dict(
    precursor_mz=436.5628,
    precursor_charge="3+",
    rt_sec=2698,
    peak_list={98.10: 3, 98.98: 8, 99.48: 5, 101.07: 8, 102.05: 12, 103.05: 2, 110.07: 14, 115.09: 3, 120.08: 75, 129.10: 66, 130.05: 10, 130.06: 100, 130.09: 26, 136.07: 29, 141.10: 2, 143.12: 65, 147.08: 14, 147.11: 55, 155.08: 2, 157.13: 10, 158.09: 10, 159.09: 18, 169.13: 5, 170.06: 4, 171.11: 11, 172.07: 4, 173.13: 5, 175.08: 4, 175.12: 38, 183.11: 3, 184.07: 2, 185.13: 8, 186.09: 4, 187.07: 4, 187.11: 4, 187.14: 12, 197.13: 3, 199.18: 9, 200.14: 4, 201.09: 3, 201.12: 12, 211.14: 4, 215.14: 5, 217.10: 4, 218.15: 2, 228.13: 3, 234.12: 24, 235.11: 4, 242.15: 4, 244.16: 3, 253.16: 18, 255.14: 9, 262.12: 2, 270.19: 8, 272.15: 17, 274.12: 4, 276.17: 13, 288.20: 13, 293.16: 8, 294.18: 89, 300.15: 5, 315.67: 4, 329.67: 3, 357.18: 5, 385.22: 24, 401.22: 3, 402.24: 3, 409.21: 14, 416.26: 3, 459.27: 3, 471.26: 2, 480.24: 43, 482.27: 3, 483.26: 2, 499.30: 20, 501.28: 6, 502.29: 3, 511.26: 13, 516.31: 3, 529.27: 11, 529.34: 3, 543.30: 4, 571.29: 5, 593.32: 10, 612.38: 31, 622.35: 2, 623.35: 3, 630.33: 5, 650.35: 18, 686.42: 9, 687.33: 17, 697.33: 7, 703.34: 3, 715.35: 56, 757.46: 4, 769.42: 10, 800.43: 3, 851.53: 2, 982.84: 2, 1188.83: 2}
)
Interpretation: LRDWSGIADFK
Conf.: confident, 99%
Other candidates: nothing close
Modifications: none
Precursor mass error: -0.3 ppm
Explained intensity: 44%
From protein: Uncharacterized protein (PTTT1_LOCUS12423, A0A8J9SS20)
Protein positions: 295-305
Precursor neutral mass: 1306.667 Da
Residues whose order the peaks leave open: L1-R2
Peaks accounted for: 147.11 = y1, 294.18 = y2, 409.21 = y3, 480.24 = y4, 593.32 = y5, 650.35 = y6, 270.19 = b2, 385.22 = b3, 571.29 = b4, 329.67 = b5++, 715.35 = b6, 129.10 = y1-H2O, 130.09 = y1-NH3, 276.17 = y2-H2O, 253.16 = b2-NH3, 697.33 = b6-H2O, 543.30 = a4, 242.15 = int GIA, 300.15 = int IAD, 357.18 = int GIAD, 120.08 = immonium F, 159.09 = immonium W

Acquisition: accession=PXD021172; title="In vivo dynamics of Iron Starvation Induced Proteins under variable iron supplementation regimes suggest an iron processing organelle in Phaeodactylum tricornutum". Organism: Phaeodactylum tricornutum. Sample details: material: cells. Peptides were produced with trypsin as the protease. These spectra were measured on Q Exactive Plus.